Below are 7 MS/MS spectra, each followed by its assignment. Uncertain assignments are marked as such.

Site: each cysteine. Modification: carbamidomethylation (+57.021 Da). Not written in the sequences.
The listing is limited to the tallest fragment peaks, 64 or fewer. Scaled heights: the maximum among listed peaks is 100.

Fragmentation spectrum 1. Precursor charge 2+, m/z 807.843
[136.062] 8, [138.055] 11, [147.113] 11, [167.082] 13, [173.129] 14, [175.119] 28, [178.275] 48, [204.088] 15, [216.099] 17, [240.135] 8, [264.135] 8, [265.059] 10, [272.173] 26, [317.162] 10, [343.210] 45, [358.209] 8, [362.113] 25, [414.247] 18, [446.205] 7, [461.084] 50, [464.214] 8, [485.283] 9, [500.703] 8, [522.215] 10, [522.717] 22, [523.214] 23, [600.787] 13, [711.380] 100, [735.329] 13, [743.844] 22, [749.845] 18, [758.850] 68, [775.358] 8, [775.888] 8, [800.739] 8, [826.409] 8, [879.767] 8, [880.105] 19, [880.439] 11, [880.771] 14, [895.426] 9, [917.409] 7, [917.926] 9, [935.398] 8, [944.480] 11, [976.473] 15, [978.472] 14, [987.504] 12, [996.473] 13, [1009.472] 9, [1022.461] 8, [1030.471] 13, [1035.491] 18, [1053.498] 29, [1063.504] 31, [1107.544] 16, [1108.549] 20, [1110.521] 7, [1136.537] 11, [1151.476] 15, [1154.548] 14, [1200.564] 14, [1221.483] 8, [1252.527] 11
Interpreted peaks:
175.119,y1
343.210,y3
414.247,y4
485.283,y5
711.380,y7
826.409,y8
1151.476,y11
1252.527,y12
216.099,b3
464.214,b5
895.426,y9-H3PO4
996.473,y10-H3PO4
1053.498,y11-H3PO4
1154.548,y12-H3PO4
446.205,b5-H2O
758.850,parent-H3PO4(2+)
240.135,internal AAP
ID: AGSFTGTS(ph)DPEAAPAR
Certainty: 90%
Alternatives: AGSFTGT(ph)SDPEAAPAR (10%)
The peaks do not settle the modification site.
Theoretical neutral mass: 1613.6723 Da; Intensity explained: 37%; Bonds covered: 9 of 15

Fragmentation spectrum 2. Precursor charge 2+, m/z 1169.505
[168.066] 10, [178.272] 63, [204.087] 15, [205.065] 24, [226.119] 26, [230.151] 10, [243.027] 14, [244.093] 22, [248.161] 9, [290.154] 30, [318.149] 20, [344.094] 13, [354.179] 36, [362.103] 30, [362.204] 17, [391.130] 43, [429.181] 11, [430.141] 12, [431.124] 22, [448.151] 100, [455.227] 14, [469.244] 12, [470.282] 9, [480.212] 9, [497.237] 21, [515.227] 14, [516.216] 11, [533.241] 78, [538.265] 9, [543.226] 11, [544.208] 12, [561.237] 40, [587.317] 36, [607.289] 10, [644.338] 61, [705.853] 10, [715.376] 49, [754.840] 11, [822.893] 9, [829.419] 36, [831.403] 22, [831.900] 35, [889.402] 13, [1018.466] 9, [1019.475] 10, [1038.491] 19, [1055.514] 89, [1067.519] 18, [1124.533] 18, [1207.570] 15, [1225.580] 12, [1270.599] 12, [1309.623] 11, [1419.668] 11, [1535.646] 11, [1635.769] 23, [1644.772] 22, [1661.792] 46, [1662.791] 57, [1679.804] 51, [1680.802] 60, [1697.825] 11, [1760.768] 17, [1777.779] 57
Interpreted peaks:
248.161,y2
362.204,y3
587.317,y5
644.338,y6
715.376,y7
829.419,y8
1055.514,y10
1777.779,y16
889.402,y16(2+)
244.093,b2
391.130,b3
448.151,b4
561.237,b5
230.151,y2-H2O
1038.491,y10-NH3
1124.533,y11-H3PO4
1225.580,y12-H3PO4
1535.646,y14-NH3
1679.804,y16-H3PO4
1760.768,y16-NH3
430.141,b4-H2O
431.124,b4-NH3
497.237,b5-CH4SO
543.226,b5-H2O
544.208,b5-NH3
533.241,a5
205.065,internal M(ox)G
226.119,internal PQ
318.149,internal M(ox)GI
354.179,internal PQQ
455.227,internal PQQT
1680.802,y16-H3PO4 isotope
ID: NEM(ox)GIPQQTTS(ph)PENAGPQNTK
Certainty: 95%
Theoretical neutral mass: 2336.9944 Da; Intensity explained: 64%; Bonds covered: 11 of 20

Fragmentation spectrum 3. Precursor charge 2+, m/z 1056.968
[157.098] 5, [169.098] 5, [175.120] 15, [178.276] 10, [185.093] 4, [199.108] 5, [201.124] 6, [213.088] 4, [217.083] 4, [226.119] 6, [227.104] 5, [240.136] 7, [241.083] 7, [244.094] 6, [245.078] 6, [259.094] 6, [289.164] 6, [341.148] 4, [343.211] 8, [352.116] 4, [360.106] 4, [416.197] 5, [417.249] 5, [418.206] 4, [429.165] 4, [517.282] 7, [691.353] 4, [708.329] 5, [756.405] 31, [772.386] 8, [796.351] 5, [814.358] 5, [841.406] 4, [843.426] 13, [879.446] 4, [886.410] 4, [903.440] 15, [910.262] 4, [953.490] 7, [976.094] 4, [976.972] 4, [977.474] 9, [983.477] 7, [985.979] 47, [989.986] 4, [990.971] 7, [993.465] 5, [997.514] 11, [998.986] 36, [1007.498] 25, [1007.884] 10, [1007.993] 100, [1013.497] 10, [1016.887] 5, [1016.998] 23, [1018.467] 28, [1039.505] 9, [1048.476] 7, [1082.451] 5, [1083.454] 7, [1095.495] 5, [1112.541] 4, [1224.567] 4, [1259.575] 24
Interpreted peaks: no ion series assigned
ID: no confident match

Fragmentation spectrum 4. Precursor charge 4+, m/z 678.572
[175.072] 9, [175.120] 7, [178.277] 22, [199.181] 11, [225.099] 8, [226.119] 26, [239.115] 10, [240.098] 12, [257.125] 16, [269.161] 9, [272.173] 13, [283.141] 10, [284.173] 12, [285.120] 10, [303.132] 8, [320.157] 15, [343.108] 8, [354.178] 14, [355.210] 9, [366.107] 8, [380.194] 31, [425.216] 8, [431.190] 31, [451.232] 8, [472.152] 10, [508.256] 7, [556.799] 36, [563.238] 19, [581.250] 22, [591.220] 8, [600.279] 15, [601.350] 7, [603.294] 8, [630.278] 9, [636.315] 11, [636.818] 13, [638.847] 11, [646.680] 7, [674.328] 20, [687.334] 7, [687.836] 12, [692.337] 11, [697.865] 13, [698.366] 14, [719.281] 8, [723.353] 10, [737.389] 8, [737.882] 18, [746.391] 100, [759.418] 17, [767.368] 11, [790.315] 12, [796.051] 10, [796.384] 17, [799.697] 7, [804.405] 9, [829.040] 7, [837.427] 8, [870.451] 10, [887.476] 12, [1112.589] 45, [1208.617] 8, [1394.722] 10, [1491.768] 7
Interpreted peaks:
284.173,y2
355.210,y3
601.350,y5
759.418,y7
887.476,y8
1112.589,y10
556.799,y10(2+)
1394.722,y13
697.865,y13(2+)
1491.768,y14
746.391,y14(2+)
175.072,b2
303.132,b3
431.190,b4
870.451,y8-NH3
737.389,y14-H2O(2+)
737.882,y14-NH3(2+)
837.427,y16-NH3(2+)
285.120,b3-H2O
226.119,internal QP
257.125,internal QQ
283.141,internal PGQ
354.178,internal QQP
366.107,internal PST(ph)
380.194,internal PPGQ
425.216,internal PQQA
508.256,internal PGQPQ
591.220,internal PST(ph)PQ
636.315,internal PGQPQQ
719.281,internal PST(ph)PQQ
698.366,y13(2+) isotope
ID: SSQQPST(ph)PQQAPPGQPQQGTFVAHK
Certainty: 65%
Alternatives: SSQQPS(ph)TPQQAPPGQPQQGTFVAHK (30%)
The peaks do not settle the modification site.

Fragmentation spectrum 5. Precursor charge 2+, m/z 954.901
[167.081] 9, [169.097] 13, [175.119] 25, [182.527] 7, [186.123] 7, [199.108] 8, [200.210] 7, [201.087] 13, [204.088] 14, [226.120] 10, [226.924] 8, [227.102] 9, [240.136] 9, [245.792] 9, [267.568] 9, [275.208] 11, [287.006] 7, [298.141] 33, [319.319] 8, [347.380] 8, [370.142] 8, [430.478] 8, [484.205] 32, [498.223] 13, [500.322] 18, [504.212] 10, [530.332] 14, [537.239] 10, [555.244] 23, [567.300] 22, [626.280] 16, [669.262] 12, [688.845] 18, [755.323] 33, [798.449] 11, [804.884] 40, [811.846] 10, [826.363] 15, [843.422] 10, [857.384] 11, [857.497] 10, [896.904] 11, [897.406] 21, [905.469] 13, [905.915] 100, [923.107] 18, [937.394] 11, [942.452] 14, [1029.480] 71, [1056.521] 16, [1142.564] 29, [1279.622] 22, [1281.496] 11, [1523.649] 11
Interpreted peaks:
175.119,y1
530.332,y4
942.452,y7
1029.480,y8
1142.564,y9
1279.622,y10
688.845,y11(2+)
804.884,y13-H3PO4(2+)
669.262,b6-H3PO4
1281.496,b11-H3PO4
905.915,parent-H3PO4(2+)
ID: SDYS(ph)PHISCHDELLR
Certainty: 95%
Theoretical neutral mass: 1907.7873 Da; Intensity explained: 39%; Bonds covered: 7 of 14

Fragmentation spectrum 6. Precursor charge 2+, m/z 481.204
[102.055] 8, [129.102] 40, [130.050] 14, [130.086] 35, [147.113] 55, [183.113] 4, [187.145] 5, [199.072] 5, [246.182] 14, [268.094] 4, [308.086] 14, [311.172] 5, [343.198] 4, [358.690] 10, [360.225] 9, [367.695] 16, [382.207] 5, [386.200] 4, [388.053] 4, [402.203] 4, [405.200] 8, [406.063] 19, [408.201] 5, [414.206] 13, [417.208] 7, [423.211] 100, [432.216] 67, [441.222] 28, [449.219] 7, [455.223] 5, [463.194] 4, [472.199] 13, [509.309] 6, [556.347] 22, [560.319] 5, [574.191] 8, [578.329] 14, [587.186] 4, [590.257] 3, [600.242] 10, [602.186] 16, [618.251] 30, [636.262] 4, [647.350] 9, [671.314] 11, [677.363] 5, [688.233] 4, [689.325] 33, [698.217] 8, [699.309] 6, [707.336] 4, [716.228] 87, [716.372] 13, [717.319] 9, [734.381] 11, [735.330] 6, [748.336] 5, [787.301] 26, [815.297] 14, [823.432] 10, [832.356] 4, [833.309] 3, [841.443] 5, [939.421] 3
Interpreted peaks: no ion series assigned
ID: no reliable match

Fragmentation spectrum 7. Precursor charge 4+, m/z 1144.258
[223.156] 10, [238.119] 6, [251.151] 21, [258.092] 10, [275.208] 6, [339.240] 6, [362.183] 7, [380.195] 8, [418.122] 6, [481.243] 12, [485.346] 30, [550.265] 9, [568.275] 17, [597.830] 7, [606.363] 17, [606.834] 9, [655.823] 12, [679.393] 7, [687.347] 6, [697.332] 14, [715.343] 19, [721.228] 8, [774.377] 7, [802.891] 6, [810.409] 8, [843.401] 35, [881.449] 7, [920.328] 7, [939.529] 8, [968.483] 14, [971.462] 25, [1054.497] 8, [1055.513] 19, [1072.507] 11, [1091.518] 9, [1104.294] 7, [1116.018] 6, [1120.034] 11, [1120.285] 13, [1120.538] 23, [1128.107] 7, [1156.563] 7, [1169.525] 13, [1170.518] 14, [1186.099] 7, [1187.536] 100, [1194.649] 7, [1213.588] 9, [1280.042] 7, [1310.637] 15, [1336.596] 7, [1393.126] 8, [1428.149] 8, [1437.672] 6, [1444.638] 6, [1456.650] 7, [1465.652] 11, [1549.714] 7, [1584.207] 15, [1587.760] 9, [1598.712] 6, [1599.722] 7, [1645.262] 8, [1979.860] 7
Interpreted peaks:
275.208,y2
485.346,y4
810.409,y7
881.449,y8
968.483,y9
1055.513,y10
1156.563,y11
1213.588,y12
1310.637,y13
655.823,y13(2+)
251.151,b2
380.195,b3
481.243,b4
568.275,b5
715.343,b6
843.401,b7
971.462,b8
1072.507,b9
1187.536,b10
1280.042,b22(2+)
1336.596,b23(2+)
1393.126,b24(2+)
606.834,y13-H3PO4(2+)
774.377,y16-H3PO4(2+)
802.891,y17-H3PO4(2+)
1645.262,y32-H3PO4(2+)
362.183,b3-H2O
550.265,b5-H2O
697.332,b6-H2O
1054.497,b9-H2O
1169.525,b10-H2O
1170.518,b10-NH3
1456.650,b26-NH3(2+)
223.156,a2
687.347,a6
258.092,internal PC
339.240,internal PLK
418.122,internal PCC
679.393,internal PHAFLL
721.228,internal PCCTSD
ID: HLETSFQQTDPCCTSDAQPHAFLLSGPAS(ph)PGTSSAASS(ph)PLKK
Certainty: 80%
Alternatives: HLETSFQQTDPCCTSDAQPHAFLLSGPAS(ph)PGTSSAAS(ph)SPLKK (15%)
The peaks do not settle the modification site.

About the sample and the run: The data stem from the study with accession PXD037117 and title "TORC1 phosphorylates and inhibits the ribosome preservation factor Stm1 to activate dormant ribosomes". The study's record names Saccharomyces cerevisiae and Homo sapiens. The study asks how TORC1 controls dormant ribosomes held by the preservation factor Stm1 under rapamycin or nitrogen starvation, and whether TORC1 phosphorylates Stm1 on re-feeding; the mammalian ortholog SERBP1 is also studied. MS/MS acquired on Orbitrap Fusion Lumos.